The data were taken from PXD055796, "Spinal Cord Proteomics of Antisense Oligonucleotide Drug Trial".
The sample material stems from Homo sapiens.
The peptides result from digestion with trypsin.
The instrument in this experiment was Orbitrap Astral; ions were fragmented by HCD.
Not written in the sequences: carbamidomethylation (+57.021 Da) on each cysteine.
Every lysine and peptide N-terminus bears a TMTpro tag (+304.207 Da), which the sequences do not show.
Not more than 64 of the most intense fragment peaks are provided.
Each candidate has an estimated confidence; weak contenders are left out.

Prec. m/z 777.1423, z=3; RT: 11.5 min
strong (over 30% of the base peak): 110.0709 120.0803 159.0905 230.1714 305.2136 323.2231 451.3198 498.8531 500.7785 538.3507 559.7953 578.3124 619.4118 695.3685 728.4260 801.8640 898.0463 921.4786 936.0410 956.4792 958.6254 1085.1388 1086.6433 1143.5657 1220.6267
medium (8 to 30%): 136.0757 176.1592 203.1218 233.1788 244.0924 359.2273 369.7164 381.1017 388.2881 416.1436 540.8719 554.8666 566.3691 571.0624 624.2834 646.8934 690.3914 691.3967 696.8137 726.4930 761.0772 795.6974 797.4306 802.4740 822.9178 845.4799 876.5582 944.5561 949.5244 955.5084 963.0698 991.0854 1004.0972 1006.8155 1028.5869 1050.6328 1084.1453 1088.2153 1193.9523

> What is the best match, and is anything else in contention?
1) SADIETIGEILKK (0.99)

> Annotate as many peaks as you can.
{"y1": 451.3198, "b3": 578.3124, "intact tag": 305.2136, "b9": 1220.6267, "b6": 921.4786, "y3²⁺": 498.8531, "b4": 691.3967, "y10²⁺": 876.5582}

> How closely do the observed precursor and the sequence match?
The theoretical value, m/z 777.1435, yields a relative error of -1.5 ppm.